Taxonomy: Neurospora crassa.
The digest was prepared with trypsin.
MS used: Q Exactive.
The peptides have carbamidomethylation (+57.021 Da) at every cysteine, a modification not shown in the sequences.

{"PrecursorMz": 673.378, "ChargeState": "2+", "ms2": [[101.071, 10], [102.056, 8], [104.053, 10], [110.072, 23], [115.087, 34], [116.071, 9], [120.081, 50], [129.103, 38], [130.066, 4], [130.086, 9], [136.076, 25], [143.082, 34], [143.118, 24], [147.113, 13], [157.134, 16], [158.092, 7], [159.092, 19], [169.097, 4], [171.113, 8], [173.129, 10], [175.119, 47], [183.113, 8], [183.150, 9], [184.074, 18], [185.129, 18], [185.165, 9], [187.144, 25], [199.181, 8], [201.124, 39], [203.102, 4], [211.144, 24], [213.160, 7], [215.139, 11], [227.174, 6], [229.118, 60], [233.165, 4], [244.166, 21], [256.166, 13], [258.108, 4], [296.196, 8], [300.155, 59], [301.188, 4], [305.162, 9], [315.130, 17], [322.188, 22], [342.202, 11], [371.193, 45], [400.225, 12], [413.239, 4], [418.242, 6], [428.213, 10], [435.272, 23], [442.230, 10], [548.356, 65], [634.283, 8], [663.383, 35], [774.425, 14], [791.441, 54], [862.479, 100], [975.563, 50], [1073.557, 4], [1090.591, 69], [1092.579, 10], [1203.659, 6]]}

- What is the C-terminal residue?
  Arginine (R).

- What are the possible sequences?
  AAIDLAQDILFR
Conf.: high
Also possible: none in contention

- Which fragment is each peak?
  862.48 -> y7, 1090.59 -> y9, 548.36 -> y4, 229.12 -> internal-ID, 300.16 -> internal-AID, 791.44 -> y6, 975.56 -> y8, 120.08 -> imm F, 175.12 -> y1, 371.19 -> b4, 201.12 -> internal-ID-CO, 663.38 -> y5, 115.09 -> a2, 143.08 -> b2, 435.27 -> y3, 322.19 -> y2, 185.13 -> internal-AI, 315.13 -> internal-AQD, 157.13 -> internal-AI-CO, 256.17 -> b3, 342.20 -> internal-IDL, 101.07 -> imm Q, 428.21 -> internal-DLAQ, 305.16 -> y2-NH3, 199.18 -> internal-IL-CO, 158.09 -> y1-NH3, 227.17 -> internal-IL, 418.24 -> y3-NH3, 413.24 -> internal-AIDL, 1073.56 -> y9-NH3

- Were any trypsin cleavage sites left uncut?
  None were missed.

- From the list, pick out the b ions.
  b2, b3 and b4.